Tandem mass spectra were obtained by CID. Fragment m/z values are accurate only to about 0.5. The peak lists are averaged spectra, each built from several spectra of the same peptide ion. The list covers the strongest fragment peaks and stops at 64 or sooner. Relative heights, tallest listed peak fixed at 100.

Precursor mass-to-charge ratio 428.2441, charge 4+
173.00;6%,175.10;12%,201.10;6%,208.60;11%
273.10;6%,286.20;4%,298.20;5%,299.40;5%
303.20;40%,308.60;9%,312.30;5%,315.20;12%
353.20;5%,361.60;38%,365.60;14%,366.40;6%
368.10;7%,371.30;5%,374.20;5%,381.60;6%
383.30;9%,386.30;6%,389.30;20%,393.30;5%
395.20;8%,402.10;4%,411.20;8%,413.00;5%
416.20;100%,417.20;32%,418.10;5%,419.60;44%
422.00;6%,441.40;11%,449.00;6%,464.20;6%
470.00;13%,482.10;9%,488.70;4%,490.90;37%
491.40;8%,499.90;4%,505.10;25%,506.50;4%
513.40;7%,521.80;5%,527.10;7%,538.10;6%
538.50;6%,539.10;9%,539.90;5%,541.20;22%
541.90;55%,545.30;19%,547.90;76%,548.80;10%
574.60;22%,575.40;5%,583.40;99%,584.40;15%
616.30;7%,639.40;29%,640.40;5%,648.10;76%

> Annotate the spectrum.
175.10 is y1; 303.20 is y2; 365.60 is y6++ or b10+++; 416.20 is y3; 417.20 is y3 isotope; 441.40 is b8++; 490.90 is b9++; 545.30 is y4; 547.90 is b10++; 583.40 is b11++; 616.30 is y5; 648.10 is b12++

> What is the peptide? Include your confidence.
KVAKPVEEVNAEIQR (confidence 99%)